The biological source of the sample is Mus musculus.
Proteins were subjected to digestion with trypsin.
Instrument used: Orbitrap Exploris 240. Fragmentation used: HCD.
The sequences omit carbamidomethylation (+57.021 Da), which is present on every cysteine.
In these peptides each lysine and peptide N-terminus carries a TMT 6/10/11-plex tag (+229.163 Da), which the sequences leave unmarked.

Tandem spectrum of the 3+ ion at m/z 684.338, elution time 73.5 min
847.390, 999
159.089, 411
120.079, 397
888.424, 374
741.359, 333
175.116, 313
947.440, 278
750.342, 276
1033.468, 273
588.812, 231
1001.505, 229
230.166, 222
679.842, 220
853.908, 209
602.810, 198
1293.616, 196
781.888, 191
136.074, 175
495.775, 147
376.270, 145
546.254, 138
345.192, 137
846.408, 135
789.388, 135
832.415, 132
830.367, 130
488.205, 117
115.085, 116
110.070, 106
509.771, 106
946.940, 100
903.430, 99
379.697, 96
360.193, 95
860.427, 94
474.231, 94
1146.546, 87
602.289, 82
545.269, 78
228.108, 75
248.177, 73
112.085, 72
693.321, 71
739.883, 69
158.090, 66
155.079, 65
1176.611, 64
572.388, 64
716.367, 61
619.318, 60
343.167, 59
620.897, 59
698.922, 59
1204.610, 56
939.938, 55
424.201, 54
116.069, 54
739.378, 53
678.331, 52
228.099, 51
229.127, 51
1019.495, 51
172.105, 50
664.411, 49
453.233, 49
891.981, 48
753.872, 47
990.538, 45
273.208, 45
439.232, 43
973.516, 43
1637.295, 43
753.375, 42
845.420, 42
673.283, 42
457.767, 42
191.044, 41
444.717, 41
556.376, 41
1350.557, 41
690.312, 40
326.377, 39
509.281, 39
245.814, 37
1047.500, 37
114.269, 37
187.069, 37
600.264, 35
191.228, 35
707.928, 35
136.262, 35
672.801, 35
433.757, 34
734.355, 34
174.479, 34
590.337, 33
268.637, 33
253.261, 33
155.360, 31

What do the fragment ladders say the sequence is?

The precursor ion (m/z 684.338, charge 3+) has a neutral mass of 2049.992 Da.

y series read C-terminus first; origin at water plus a proton (19.018):
y1 175.116: +156.098 = R
y3 360.193: +185.077 = a mass that would fit A + N, or G + Q
y? 546.254: +186.061 = a mass that would fit W, or A + D, or E + G
y? 693.321: +147.067 = F
y? 750.342: +57.021 = G
y? 847.390: +97.048 = P
y? 1033.468: +186.078 = W
y? 1146.546: +113.078 = L/I
y? 1293.616: +147.070 = F
How far from the last y ion to MH+? 757.38 = a gap that this step does not resolve

b series, N-terminal end first, starting from the mass of a proton (1.007):
b1 345.192: +344.185 = D with the terminal +229.16
b2 474.231: +129.039 = E
b3 545.269: +71.038 = A
b4 602.289: +57.020 = G
b? 1204.610: +602.321 = a gap that this step does not resolve

Joining the ladders at b 602.289 and y 1293.616: 156.10 = R

These singly charged ions give only part of the sequence: DEAGRFLWPGF<186.061><185.077>R. L is written for L/I.

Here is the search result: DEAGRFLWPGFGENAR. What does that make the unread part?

186.061 Da is GE, whose residues add up to 186.064.
185.077 Da is NA, whose residues add up to 185.080.
The peptide's calculated mass is 2050.022 Da.

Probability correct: 99%
Ions assigned:
y8+	847.390
immonium W	159.089
immonium F	120.079
b6-NH3+	888.424
b5-NH3+	741.359
y1+	175.116
y7+	750.342
y9+	1033.468
b7-NH3+	1001.505
whole tag	230.166
b10++	679.842
y15++	853.908
b8++	602.810
y11+	1293.616
b12++	781.888
y5+	546.254
b1+	345.192
b13++	846.408
y14++	789.388
y8-NH3+	830.367
internal PGFGE	488.205
b7++	509.771
b14++	903.430
b5++	379.697
y3+	360.193
b2+	474.231
y10+	1146.546
b4+	602.289
b3+	545.269
immonium R-NH3	112.085
y6+	693.321
y1-NH3+	158.090
internal PG	155.079
a8+	1176.611
y3-NH3+	343.167
b8+	1204.610
y8++	424.201
p-H2O+++	678.331
y2-NH3+	229.127
b6++	453.233
y13++	753.872
b11++	753.375
b6-NH3++	444.717
internal GE	187.069